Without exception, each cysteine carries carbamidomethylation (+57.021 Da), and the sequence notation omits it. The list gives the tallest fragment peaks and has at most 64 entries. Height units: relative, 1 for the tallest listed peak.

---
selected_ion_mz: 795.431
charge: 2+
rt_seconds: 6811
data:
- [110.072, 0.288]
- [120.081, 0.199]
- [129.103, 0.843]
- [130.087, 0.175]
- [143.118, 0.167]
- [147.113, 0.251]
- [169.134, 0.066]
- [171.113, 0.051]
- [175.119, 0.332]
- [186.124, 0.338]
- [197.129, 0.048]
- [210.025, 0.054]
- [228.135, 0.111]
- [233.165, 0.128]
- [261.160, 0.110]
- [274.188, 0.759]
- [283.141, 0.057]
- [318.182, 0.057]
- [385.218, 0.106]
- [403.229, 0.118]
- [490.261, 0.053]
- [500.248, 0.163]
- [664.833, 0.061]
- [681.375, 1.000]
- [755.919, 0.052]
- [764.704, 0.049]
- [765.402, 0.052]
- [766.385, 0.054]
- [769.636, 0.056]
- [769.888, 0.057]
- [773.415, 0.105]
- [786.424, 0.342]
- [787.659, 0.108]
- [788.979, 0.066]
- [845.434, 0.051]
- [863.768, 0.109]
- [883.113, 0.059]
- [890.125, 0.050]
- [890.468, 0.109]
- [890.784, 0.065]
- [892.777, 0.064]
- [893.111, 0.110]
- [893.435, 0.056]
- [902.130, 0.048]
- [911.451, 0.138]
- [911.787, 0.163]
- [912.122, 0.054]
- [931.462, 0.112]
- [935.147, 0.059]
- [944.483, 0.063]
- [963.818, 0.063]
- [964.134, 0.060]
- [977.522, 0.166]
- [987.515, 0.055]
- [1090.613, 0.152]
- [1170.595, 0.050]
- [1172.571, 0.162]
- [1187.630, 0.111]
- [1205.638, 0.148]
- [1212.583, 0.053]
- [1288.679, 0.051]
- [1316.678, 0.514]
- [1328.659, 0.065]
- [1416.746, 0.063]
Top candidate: LDRDLSTSVLSEVR (high, 99%)
Mods: none; Cleavages seen: 9 of 13; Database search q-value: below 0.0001; Precursor neutral mass: 1588.847 Da; Stretches of unproven order: L1-D2, S6-V9
Peak identities: 681.375 (y12 2+); 274.188 (y2); 1316.678 (b12); 786.424 (precursor-H2O 2+); 175.119 (y1); 977.522 (y9); 500.248 (b4); 1090.613 (y10); 1205.638 (y11); 403.229 (y3); 1187.630 (b11); 385.218 (b3); 987.515 (b9); 490.261 (y4); 1288.679 (a12); 1170.595 (b11-NH3)

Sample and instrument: Sample origin: Mus musculus. Recorded for this sample: material: primary hepatocytes; genotype: liver-specific Cluh knockout. Digestion of the proteins employed trypsin. The peptide ions were fragmented by HCD; the mass spectrometer was Q Exactive.